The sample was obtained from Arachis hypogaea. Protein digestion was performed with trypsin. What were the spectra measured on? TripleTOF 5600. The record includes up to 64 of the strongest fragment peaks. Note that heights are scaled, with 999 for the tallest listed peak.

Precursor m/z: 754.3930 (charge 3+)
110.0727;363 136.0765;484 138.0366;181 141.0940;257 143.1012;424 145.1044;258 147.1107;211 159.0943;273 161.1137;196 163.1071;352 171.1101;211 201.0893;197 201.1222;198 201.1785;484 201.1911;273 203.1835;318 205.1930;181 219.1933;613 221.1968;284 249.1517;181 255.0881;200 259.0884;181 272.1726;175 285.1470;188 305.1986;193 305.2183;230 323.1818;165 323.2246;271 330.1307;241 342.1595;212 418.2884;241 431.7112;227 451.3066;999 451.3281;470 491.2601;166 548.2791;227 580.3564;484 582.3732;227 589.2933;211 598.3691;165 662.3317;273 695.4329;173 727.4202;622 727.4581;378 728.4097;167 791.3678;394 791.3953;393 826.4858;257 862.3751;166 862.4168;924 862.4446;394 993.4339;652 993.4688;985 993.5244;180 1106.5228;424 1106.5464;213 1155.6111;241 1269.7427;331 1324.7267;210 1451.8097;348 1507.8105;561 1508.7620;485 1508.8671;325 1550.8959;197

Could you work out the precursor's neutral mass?
Neutral mass: 2260.157 Da; formula: (m/z − 1.00728) × 3.

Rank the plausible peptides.
(+304.21)-ADGNEAMIAEEVFEK(+304.21) (prob. 0.99)

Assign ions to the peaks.
y1 = 451.3066, y2 = 580.3564, b4 = 662.3317, y3 = 727.4202, b5 = 791.3953, y4 = 826.4858, b6 = 862.4168, b7 = 993.4688, b8 = 1106.5464, y7 = 1155.6111